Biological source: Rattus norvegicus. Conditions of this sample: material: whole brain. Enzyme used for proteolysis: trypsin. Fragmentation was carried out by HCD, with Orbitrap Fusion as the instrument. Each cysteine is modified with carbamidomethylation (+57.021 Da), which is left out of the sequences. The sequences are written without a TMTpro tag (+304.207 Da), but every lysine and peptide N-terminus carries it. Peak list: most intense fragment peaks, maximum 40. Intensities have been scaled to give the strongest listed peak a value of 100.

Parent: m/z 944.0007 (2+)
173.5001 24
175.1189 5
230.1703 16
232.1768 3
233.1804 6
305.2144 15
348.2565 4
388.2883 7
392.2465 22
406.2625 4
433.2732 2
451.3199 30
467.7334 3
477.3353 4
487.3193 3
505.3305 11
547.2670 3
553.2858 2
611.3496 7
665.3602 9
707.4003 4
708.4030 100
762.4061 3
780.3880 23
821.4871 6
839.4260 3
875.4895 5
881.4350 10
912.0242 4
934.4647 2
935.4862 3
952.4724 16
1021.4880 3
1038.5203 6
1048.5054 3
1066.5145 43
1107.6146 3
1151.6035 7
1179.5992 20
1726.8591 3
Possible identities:
#1 SICDTANIPCK | 0.99
Species: Rattus norvegicus | Stretches of unproven order: none
Ion assignments: y1+ (451.3199), y2+ (611.3496), y3+ (708.4030), y4+ (821.4871), y7+ (1107.6146), b1+ (392.2465), b2+ (505.3305), b3+ (665.3602), b4+ (780.3880), b5+ (881.4350), b6+ (952.4724), b7+ (1066.5145), b8+ (1179.5992), b2-H2O+ (487.3193), b6-H2O+ (934.4647), b7-H2O+ (1048.5054), a2+ (477.3353), a7+ (1038.5203), a8+ (1151.6035), prec-NH3++ (935.4862), whole tag (305.2144)